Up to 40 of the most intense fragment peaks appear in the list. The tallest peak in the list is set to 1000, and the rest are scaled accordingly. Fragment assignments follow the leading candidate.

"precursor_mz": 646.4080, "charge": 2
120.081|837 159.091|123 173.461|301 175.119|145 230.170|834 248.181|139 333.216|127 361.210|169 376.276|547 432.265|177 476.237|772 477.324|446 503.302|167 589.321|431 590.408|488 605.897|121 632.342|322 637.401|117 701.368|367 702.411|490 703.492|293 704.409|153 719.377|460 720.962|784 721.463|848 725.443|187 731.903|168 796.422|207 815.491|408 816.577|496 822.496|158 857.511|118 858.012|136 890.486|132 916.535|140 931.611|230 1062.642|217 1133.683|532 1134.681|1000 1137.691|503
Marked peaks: 376.28 is y(1), 477.32 is y(2), 590.41 is y(3), 703.49 is y(4), 816.58 is y(5), 931.61 is y(6), 361.21 is b(1), 476.24 is b(2), 589.32 is b(3), 702.41 is b(4), 815.49 is b(5), 916.54 is b(6), 333.22 is a(1), 637.40 is parent-H2O++, 230.17 is intact tag
Candidate: (+229.16)-MDLLLTK(+229.16), 99%
Mods: a TMT 6/10/11-plex tag on the N-terminus and a TMT 6/10/11-plex tag on K7; Monoisotopic mass: 1290.7987 Da; Share of listed intensity explained: 42%; Cleavages seen: 6 of 6; Protein: SCY1-like protein 2 (SCYL2, Q6P3W7); Protein's organism: Homo sapiens; Precursor neutral mass: 1290.801 Da; Residues whose order the peaks leave open: none

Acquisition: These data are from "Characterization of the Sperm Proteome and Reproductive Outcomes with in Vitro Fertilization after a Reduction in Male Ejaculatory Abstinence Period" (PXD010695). Organism(s): Homo sapiens. Experimental condition: material: sperm from semen; clinical group: normal. The peptides come from proteins digested with trypsin. The fragmentation method was HCD, and the measurements were made on Orbitrap Fusion.